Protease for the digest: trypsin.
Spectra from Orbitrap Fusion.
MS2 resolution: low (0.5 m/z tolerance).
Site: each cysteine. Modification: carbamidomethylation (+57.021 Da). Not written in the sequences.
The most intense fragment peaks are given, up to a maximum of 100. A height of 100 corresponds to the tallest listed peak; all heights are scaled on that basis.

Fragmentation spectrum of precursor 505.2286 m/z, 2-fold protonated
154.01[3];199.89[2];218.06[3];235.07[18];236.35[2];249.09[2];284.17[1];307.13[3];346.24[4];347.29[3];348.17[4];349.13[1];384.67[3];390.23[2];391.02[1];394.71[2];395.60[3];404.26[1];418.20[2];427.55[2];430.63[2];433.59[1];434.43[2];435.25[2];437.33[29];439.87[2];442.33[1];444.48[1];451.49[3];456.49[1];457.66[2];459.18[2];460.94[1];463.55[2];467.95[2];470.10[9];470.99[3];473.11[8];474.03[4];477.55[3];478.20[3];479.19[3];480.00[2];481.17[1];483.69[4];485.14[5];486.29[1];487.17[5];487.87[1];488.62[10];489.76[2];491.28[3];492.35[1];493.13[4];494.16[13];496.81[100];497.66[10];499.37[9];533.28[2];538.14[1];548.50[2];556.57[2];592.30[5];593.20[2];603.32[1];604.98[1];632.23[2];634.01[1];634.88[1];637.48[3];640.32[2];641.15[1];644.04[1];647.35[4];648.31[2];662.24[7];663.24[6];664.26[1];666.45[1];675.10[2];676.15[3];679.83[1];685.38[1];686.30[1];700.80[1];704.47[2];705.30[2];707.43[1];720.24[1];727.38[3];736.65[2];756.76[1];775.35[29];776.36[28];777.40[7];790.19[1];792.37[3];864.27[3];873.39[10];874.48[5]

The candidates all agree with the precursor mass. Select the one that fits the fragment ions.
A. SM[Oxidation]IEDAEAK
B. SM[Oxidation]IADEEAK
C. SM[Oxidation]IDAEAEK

A; SM[Oxidation]IEDAEAK. Matched b and y ions stand at 12 for A, 8 for B and 7 for C.

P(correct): 99%
Identified fragments:
662.24 y6
775.35 y7
235.07 b2
348.17 b3
592.30 b5
663.24 b6
792.37 b7
593.20 b5 iso1
664.26 b6 iso1